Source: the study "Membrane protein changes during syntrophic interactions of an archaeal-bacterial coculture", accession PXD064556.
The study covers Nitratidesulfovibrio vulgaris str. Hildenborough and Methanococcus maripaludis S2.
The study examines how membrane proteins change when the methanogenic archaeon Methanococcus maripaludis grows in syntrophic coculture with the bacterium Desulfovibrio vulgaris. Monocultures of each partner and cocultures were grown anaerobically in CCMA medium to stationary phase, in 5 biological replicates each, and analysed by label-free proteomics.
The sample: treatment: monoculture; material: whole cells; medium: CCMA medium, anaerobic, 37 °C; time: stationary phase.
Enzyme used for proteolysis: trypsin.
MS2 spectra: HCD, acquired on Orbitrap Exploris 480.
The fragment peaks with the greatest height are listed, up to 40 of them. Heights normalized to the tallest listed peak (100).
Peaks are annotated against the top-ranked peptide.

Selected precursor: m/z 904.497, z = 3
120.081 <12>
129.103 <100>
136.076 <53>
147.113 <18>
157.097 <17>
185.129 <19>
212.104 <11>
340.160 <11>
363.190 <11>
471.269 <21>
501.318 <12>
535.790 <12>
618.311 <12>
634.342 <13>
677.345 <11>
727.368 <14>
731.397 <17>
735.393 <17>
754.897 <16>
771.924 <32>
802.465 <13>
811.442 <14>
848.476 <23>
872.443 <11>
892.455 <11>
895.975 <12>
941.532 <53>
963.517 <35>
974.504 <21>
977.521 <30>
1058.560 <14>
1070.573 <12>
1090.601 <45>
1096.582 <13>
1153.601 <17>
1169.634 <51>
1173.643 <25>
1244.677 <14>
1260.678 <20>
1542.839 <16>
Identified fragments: 147.113 (y1) | 363.190 (y3) | 634.342 (y6) | 735.393 (y7) | 848.476 (y8) | 977.521 (y9) | 1090.601 (y10) | 1542.839 (y15) | 771.924 (y15^2+) | 185.129 (b2) | 1070.573 (b10) | 535.790 (b10^2+) | 1169.634 (b11) | 754.897 (b15^2+) | 811.442 (b16^2+) | 129.103 (y1-H2O) | 212.104 (internal-PN) | 340.160 (internal-PNAG) | 136.076 (Imm-Y)
First choice: LALDAGKTHYVPNAGILELTSAISEK, probability 0.90
Modifications: none
Theoretical neutral mass: 2710.4541 Da
Measured neutral mass: 2710.469 Da